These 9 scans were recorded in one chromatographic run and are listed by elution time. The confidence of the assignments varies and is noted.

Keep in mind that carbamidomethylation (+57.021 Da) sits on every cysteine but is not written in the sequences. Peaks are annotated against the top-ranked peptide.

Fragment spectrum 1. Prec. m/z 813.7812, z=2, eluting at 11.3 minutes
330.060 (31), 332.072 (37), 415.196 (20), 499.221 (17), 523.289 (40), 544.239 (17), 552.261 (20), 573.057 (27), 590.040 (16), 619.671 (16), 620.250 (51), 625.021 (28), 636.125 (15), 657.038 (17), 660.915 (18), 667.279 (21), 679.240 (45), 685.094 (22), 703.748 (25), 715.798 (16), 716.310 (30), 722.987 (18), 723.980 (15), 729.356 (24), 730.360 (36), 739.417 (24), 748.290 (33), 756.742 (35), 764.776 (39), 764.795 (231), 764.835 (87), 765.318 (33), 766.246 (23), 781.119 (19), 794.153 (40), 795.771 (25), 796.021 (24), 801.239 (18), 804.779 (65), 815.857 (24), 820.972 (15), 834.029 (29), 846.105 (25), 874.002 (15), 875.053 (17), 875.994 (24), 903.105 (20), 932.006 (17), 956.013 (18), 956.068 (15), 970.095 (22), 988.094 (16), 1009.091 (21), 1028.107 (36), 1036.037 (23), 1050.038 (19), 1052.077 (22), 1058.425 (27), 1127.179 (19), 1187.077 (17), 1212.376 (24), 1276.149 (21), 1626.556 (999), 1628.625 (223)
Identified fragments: y10 1212.376 | b3 415.196 | b4 544.239 | b6 729.356 | b10++ 620.250 | b11++ 703.748 | prec-H3PO4++ 764.795 | prec-H2O++ 804.779 | prec 1626.556
Interpretation: REEEGKS(+79.97)DLDS(+79.97)DS, highly likely, 85%
Theoretical neutral mass: 1625.5495 Da
Bond coverage: 5 of 12
Protein's organism: Homo sapiens

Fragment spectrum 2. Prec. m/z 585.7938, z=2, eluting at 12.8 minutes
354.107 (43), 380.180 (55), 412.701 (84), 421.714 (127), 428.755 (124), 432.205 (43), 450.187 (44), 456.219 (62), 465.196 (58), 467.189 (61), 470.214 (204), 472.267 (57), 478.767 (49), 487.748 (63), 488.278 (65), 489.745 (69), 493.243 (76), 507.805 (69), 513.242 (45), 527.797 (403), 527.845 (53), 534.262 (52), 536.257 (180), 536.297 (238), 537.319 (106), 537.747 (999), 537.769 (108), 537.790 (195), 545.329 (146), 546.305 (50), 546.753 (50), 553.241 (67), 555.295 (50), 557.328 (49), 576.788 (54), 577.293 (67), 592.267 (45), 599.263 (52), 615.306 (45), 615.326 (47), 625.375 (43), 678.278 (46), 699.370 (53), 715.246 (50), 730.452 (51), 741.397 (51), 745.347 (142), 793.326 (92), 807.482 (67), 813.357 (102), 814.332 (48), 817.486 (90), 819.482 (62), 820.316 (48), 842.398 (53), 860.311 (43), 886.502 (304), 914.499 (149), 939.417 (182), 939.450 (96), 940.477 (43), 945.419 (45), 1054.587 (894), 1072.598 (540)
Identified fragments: y5 545.329 | y7 730.452 | y8 817.486 | y10++ 536.257 | b3 354.107 | y9-H3PO4 886.502 | prec-H2O++ 576.788 | prec-H2O++ isotope 577.293
Interpretation: VSS(+79.97)SGKPTSLK, about even, 50% or VS(+79.97)SSGKPTSLK, less likely, 35% or VSSS(+79.97)GKPTSLK, less likely, 5%
Localization is not certain.
Protein's organism: Homo sapiens

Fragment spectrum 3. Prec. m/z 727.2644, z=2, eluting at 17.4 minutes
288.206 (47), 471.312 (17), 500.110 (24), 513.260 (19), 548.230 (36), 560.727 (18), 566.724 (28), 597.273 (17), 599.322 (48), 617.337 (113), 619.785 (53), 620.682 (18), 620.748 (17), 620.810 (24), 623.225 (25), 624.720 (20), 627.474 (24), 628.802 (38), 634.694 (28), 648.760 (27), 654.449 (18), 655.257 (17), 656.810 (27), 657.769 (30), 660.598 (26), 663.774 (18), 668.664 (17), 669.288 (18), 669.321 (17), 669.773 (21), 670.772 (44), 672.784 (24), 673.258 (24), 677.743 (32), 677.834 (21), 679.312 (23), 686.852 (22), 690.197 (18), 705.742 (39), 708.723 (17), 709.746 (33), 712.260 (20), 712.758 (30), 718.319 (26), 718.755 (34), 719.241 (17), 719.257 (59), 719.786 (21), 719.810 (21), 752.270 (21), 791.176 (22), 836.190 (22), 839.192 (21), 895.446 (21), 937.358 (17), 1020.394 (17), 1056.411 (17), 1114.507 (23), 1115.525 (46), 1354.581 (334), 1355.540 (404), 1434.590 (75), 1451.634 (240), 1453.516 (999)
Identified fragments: y4 548.230 | b7-H3PO4 937.358 | prec-NH3++ 718.755 | prec 1453.516 | prec-NH3++ isotope 719.257
Interpretation: HYS(+79.97)DHWEDER, about even, 45% or HY(+79.97)SDHWEDER, less likely, 15%
Localization is not certain.

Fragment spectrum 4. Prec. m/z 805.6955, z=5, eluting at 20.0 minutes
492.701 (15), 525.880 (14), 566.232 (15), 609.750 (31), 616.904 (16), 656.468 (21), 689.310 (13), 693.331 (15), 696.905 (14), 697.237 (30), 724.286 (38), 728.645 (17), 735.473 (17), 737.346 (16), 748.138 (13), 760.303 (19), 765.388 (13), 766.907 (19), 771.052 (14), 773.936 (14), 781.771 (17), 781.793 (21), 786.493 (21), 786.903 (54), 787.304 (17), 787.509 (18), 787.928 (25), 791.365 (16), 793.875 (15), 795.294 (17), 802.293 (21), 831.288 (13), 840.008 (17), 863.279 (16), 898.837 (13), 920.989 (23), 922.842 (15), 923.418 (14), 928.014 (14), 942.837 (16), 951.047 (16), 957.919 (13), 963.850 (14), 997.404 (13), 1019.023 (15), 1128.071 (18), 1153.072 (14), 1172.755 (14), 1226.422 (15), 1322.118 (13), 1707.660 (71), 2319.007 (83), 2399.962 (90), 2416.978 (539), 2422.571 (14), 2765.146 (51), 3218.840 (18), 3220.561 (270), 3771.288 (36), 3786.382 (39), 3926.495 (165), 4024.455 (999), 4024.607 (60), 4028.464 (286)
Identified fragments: y6 760.303 | y8++ 492.701 | y9++ 566.232 | y10++ 609.750 | y12++ 724.286 | y13+++ 525.880 | y23 2765.146 | b7 863.279 | b17+++ 696.905 | prec-NH3^5 802.293 | prec 4024.455 | b17+++ isotope 697.237
Interpretation: (-17.03)-QKPES(+79.97)DDDS(+79.97)DRENKGEDTEMQNDSFHSDSHMDR, about even, 45% or (-17.03)-QKPES(+79.97)DDDSDRENKGEDT(+79.97)EMQNDSFHSDSHMDR, about even, 40%
Localization is not certain.
Protein's organism: Homo sapiens

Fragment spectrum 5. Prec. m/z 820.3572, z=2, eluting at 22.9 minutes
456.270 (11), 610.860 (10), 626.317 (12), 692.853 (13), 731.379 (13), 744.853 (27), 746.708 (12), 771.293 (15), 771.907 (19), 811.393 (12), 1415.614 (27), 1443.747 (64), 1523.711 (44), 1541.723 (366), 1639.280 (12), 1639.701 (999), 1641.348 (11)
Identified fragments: y11 1415.614 | prec 1639.701
Interpretation: SHS(+79.97)ES(+79.97)PSRLPINR, less likely, 20% or SHSES(+79.97)PS(+79.97)RLPINR, less likely, 15% or S(+79.97)HSES(+79.97)PSRLPINR, less likely, 10% or SHS(+79.97)ESPS(+79.97)RLPINR, less likely, 10%
Localization is not certain.

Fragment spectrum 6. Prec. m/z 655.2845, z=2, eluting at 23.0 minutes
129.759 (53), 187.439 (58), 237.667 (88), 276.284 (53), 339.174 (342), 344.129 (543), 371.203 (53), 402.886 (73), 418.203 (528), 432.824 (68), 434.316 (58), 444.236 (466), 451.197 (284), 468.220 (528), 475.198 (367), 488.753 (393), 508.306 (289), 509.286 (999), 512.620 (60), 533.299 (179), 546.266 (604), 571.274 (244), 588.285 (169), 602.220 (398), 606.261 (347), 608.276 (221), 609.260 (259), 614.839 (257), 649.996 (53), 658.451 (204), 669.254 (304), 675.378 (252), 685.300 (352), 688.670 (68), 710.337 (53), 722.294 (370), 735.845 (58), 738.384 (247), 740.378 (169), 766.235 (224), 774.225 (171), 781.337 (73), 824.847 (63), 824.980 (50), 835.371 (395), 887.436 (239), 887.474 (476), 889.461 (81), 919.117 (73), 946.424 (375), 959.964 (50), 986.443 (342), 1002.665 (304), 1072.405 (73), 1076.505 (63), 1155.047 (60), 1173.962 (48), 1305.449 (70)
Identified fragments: y6 722.294 | y7 835.371 | b4 475.198 | b5 588.285 | y5-H3PO4 509.286 | b6-H2O 685.300
Interpretation: SMQQLDPS(+79.97)PAR, highly likely, 90%
Theoretical neutral mass: 1308.5534 Da
Bond coverage: 2 of 10
Protein's organism: Homo sapiens

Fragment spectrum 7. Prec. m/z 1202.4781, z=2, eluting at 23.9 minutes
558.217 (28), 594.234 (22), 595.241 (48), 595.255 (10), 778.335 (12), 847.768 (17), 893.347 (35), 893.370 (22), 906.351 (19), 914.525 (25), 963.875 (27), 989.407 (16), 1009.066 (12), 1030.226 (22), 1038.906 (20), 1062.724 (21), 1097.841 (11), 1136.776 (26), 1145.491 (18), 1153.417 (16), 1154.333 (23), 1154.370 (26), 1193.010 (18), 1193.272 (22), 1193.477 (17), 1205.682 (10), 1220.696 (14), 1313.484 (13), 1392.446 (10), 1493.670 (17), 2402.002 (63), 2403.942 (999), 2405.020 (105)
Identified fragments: y13 1313.484 | b5 594.234 | b7 778.335 | b8 893.347 | prec-H2O++ 1193.477 | prec 2403.942
Interpretation: SEVYDPSDPTGSDSSAPGSS(+79.97)PER, less likely, 35% or SEVYDPSDPTGSDSSAPGS(+79.97)SPER, less likely, 10% or SEVYDPSDPTGSDSS(+79.97)APGSSPER, less likely, 5%
Localization is not certain.

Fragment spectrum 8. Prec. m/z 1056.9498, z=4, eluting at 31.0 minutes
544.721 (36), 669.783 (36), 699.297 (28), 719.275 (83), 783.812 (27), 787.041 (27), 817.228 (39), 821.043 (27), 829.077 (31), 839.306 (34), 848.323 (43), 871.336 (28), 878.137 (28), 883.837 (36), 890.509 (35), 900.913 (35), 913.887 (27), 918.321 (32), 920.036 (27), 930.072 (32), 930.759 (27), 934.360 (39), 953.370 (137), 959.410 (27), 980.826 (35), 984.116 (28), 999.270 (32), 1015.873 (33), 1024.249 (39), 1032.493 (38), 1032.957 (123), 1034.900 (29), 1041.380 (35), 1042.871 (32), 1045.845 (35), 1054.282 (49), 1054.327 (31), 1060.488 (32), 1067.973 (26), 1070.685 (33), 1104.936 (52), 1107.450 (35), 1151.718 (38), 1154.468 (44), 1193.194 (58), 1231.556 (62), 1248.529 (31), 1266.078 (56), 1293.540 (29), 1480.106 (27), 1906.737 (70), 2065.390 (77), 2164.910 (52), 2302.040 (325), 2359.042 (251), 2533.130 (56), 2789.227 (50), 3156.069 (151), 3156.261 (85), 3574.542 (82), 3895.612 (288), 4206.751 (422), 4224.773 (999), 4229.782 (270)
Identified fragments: y16++ 959.410 | y20 2302.040 | y21 2359.042 | y23++ 1266.078 | y25+++ 930.072 | y33 3574.542 | y36 3895.612 | b19-NH3 1906.737 | prec 4224.773
Interpretation: TEVPGS(+79.97)PAGTEGNCQEATGPSTVDTQNEPLDMKEPDEEK, about even, 50% or T(+79.97)EVPGSPAGTEGNCQEATGPSTVDTQNEPLDMKEPDEEK, less likely, 5%
Localization is not certain.

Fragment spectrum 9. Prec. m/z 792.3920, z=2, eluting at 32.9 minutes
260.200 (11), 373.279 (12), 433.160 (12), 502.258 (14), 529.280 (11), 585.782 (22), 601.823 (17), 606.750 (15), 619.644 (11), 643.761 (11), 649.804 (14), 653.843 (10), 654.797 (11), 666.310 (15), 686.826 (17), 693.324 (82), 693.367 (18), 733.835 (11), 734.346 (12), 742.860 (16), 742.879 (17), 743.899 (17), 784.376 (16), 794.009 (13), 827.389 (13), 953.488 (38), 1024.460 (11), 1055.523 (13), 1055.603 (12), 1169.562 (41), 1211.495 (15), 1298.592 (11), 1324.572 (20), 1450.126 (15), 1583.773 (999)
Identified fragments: y2 260.200 | y3 373.279 | y7 953.488 | y9 1169.562 | y10 1298.592 | y10++ 649.804 | y11++ 693.324 | y12++ 742.860 | b10 1211.495 | b11 1324.572 | y12-NH3++ 734.346 | prec 1583.773
Interpretation: VVSEDTSHY(+79.97)ILIK, highly likely, 95%
Theoretical neutral mass: 1582.7644 Da
Bond coverage: 7 of 12
Protein's organism: Homo sapiens

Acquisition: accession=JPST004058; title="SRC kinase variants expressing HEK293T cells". This one is from Homo sapiens. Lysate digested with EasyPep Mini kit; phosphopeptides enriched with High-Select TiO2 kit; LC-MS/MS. Experimental condition: strain: HEK293T; material: cell lysate; extract: TiO2 phosphopeptide enrichment. Digestion was done with trypsin.